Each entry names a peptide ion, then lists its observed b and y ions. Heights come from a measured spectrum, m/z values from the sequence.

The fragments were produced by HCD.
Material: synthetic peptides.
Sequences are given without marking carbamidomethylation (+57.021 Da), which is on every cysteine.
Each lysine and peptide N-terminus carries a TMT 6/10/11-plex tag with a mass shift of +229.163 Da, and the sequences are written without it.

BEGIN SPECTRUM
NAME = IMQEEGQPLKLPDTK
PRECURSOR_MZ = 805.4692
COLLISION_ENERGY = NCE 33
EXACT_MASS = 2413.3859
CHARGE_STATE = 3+
ProductMz | relative abundance | ion
:-: | :-: | :-:
343.254 | 36 | b1
345.205 | 2 | y4²⁺
376.276 | 13 | y1
474.295 | 21 | b2
477.323 | 71 | y2
580.376 | 12 | y6²⁺
592.350 | 5 | y3
602.353 | 16 | b3
685.445 | 60 | y8²⁺
689.403 | 100 | y4
731.396 | 17 | b4
749.474 | 2 | y9²⁺
777.985 | 16 | y10²⁺
802.487 | 37 | y5
806.960 | 83 | b10²⁺
842.506 | 10 | y11²⁺
860.439 | 17 | b5
863.502 | 60 | b11²⁺
907.027 | 9 | y12²⁺
917.460 | 12 | b6
969.542 | 31 | b13²⁺
971.057 | 9 | y13²⁺
1036.577 | 22 | y14²⁺
1045.519 | 42 | b7
1159.745 | 5 | y6
1255.655 | 7 | b9
1369.882 | 8 | y8
END SPECTRUM

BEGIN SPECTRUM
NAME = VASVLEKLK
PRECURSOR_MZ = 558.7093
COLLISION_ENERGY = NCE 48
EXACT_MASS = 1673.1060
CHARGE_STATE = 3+
ProductMz | relative abundance | ion
:-: | :-: | :-:
329.239 | 100 | b1
376.276 | 86 | y1
400.276 | 62 | b2
423.812 | 19 | y3²⁺
487.308 | 97 | b3
489.360 | 53 | y2
544.876 | 11 | y5²⁺
586.376 | 51 | b4
593.384 | 14 | b7²⁺
594.410 | 5 | y6²⁺
637.926 | 11 | y7²⁺
649.926 | 3 | b8²⁺
673.445 | 16 | y8²⁺
699.460 | 33 | b5
828.503 | 25 | b6
846.618 | 5 | y3
975.660 | 8 | y4
1088.744 | 6 | y5
1345.882 | 3 | y8
END SPECTRUM

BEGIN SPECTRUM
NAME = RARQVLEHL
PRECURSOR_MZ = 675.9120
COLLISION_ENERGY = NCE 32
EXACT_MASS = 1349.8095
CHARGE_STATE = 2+
ProductMz | relative abundance | ion
:-: | :-: | :-:
269.161 | 25 | y2
386.271 | 8 | b1
398.203 | 5 | y3
477.314 | 10 | b6²⁺
511.287 | 5 | y4
541.835 | 100 | b7²⁺
610.356 | 94 | y5
613.410 | 7 | b3
738.414 | 4 | y6
965.553 | 12 | y8
1082.663 | 6 | b7
END SPECTRUM

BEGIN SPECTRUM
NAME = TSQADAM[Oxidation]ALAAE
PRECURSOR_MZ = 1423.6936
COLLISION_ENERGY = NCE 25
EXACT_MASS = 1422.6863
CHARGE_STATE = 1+
ProductMz | relative abundance | ion
:-: | :-: | :-:
331.218 | 5 | b1
418.250 | 5 | b2
546.308 | 15 | b3
617.346 | 20 | b4
732.373 | 100 | b5
803.410 | 38 | b6
950.445 | 32 | b7
1021.482 | 40 | b8
1093.483 | 2 | y11
1134.566 | 72 | b9
1205.603 | 65 | b10
1276.641 | 47 | b11
END SPECTRUM

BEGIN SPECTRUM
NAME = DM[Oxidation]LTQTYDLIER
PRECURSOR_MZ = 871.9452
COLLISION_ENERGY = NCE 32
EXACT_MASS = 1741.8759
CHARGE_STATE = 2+
ProductMz | relative abundance | ion
:-: | :-: | :-:
175.119 | 57 | y1
304.162 | 5 | y2
345.197 | 41 | b1
417.246 | 5 | y3
492.233 | 8 | b2
530.330 | 100 | y4
605.317 | 8 | b3
645.357 | 5 | y5
706.364 | 8 | b4
808.420 | 11 | y6
834.423 | 11 | b5
909.468 | 11 | y7
935.471 | 5 | b6
1037.526 | 19 | y8
1138.574 | 22 | y9
1213.561 | 24 | b8
1251.658 | 14 | y10
1326.645 | 8 | b9
1398.693 | 3 | y11
1439.729 | 3 | b10
1568.771 | 5 | b11
END SPECTRUM

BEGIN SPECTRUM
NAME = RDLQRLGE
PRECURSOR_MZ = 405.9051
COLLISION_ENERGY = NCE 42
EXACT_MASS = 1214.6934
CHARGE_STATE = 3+
ProductMz | relative abundance | ion
:-: | :-: | :-:
148.060 | 56 | y1
193.639 | 36 | b1²⁺
205.082 | 40 | y2
251.153 | 100 | b2²⁺
307.695 | 26 | b3²⁺
318.166 | 5 | y3
371.724 | 86 | b4²⁺
386.271 | 9 | b1
449.775 | 4 | b5²⁺
474.267 | 33 | y4
501.298 | 11 | b2
602.326 | 33 | y5
614.382 | 18 | b3
715.410 | 29 | y6
742.441 | 25 | b4
830.437 | 16 | y7
END SPECTRUM

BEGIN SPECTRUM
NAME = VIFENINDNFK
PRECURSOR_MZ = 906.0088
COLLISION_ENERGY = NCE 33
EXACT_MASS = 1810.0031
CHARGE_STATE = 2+
ProductMz | relative abundance | ion
:-: | :-: | :-:
329.239 | 100 | b1
376.276 | 37 | y1
442.323 | 68 | b2
523.344 | 17 | y2
589.391 | 24 | b3
637.387 | 60 | y3
718.434 | 28 | b4
752.414 | 11 | y4
832.477 | 24 | b5
866.457 | 28 | y5
945.561 | 12 | b6
979.541 | 8 | y6
1059.604 | 5 | b7
1093.584 | 14 | y7
1174.631 | 18 | b8
1222.627 | 10 | y8
1288.673 | 5 | b9
1369.695 | 19 | y9
1435.742 | 3 | b10
1482.779 | 14 | y10
END SPECTRUM

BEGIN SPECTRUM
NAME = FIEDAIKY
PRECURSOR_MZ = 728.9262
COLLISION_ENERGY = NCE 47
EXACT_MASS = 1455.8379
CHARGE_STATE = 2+
ProductMz | relative abundance | ion
:-: | :-: | :-:
377.239 | 60 | b1
490.323 | 18 | b2
539.339 | 25 | y2
619.365 | 17 | b3
652.423 | 8 | y3
723.460 | 12 | y4
734.392 | 100 | b4
805.429 | 25 | b5
838.487 | 2 | y5
918.513 | 5 | b6
967.530 | 3 | y6
1080.614 | 2 | y7
END SPECTRUM

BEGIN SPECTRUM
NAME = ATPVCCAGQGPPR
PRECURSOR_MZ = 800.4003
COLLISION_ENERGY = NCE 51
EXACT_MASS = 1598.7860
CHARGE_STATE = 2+
ProductMz | relative abundance | ion
:-: | :-: | :-:
175.119 | 27 | y1
272.172 | 11 | y2
301.207 | 100 | b1
369.224 | 20 | y3
402.255 | 59 | b2
426.246 | 18 | y4
499.308 | 2 | b3
554.305 | 3 | y5
598.376 | 22 | b4
611.326 | 5 | y6
682.363 | 6 | y7
758.407 | 7 | b5
842.394 | 4 | y8
918.438 | 2 | b6
1002.424 | 3 | y9
1198.546 | 2 | y11
END SPECTRUM

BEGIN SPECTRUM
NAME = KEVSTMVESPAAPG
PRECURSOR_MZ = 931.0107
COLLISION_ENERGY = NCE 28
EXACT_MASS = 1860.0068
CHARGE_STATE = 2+
ProductMz | relative abundance | ion
:-: | :-: | :-:
173.092 | 23 | y2
244.129 | 6 | y3
412.219 | 10 | y5
499.251 | 3 | y6
587.428 | 1 | b1
617.367 | 16 | b7²⁺
681.889 | 32 | b8²⁺
725.405 | 70 | b9²⁺
773.931 | 7 | b10²⁺
809.450 | 92 | b11²⁺
815.539 | 2 | b3
844.968 | 100 | b12²⁺
893.495 | 2 | b13²⁺
902.571 | 2 | b4
1003.619 | 2 | b5
1134.659 | 4 | b6
1233.728 | 6 | b7
1362.770 | 9 | b8
1449.802 | 12 | b9
1617.892 | 2 | b11
1688.929 | 4 | b12
END SPECTRUM